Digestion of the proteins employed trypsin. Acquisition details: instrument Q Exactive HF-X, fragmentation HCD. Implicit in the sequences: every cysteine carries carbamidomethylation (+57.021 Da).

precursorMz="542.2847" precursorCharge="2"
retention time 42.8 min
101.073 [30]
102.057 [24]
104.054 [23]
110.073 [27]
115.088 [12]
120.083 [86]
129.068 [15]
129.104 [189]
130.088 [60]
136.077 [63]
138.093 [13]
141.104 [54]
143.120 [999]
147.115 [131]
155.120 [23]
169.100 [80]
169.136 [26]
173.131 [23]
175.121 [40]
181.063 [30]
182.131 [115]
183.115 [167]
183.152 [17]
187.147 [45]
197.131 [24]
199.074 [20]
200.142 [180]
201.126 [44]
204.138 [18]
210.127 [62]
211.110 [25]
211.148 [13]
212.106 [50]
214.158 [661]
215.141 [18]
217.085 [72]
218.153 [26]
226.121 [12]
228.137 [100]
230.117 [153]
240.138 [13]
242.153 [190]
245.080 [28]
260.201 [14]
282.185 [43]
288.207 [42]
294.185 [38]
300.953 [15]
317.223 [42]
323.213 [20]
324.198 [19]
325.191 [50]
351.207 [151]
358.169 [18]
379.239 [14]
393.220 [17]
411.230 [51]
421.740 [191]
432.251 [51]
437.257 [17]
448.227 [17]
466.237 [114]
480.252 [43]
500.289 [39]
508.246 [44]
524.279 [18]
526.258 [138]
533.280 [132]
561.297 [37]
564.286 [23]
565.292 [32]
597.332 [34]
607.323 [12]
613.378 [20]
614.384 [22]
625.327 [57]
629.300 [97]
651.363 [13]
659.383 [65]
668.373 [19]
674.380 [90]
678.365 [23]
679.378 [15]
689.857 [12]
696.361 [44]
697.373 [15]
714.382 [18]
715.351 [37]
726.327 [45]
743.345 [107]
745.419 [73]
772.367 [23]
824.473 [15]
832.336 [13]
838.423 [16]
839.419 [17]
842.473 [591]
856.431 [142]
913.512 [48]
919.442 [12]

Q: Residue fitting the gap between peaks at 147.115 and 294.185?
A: The difference is 147.070, which corresponds to phenylalanine (F), residue mass 147.068.

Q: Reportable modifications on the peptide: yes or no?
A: Yes, as follows: deamidation on N6.

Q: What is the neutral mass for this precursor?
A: Computed: 1082.555 Da. Method: (m/z − 1.00728) × 2.

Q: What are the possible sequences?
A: QVLNYN(+0.98)GFK, probability 99%

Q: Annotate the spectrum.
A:
- 101.073: a1
- 120.083: immonium F
- 129.104: y1-H2O
- 130.088: y1-NH3
- 136.077: immonium Y
- 147.115: y1
- 200.142: a2
- 210.127: b2-H2O
- 211.110: b2-NH3
- 228.137: b2
- 294.185: y2
- 323.213: b3-H2O
- 324.198: b3-NH3
- 351.207: y3
- 437.257: b4-H2O
- 448.227: y4-H2O
- 466.237: y4
- 533.280: prec-H2O(2+)
- 629.300: y5
- 715.351: b6-H2O
- 743.345: y6
- 772.367: b7-H2O
- 856.431: y7
- 919.442: b8-H2O

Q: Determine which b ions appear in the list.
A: b2.

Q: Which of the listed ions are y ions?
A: y1, y2, y3, y4, y5, y6 and y7.

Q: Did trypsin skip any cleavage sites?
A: There are none.